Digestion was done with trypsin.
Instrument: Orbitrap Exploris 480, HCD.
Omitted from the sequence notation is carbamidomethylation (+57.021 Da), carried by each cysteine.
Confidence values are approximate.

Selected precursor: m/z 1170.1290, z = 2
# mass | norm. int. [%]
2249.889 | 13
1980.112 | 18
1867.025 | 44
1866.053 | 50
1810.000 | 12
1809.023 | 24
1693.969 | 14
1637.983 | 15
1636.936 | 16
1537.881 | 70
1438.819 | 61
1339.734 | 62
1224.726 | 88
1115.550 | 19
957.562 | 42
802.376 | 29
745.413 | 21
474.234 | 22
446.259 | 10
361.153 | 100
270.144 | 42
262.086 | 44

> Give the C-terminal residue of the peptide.
Lysine, K.

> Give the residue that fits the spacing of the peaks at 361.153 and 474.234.
The difference is 113.081, which corresponds to leucine or isoleucine (L/I), residue mass 113.084.

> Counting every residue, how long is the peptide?
Residue count: 23.

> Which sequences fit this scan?
TCVIGN(+0.98)GVVVDPAVLVGEIDALK
Conf.: 0.95
Runners-up: none close

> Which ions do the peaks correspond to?
b(2) = 262.09; b(3) = 361.15; y(4) = 446.26; b(4) = 474.23; y(7) = 745.41; b(8) = 802.38; y(9) = 957.56; b(11) = 1115.55; y(12) = 1224.73; y(13) = 1339.73; y(14) = 1438.82; y(15) = 1537.88; y(16) = 1636.94; y(17) = 1693.97; y(18) = 1809.02; y(19) = 1866.05

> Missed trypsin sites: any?
The peptide contains none.

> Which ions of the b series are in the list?
b2, b3, b4, b8 and b11.

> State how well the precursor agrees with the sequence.
The calculated m/z is 1170.1300, so the error is -0.8 ppm.

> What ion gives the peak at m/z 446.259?
Peak at m/z 446.259, assigned y(4): the last 4 residues (DALK), charge 1+.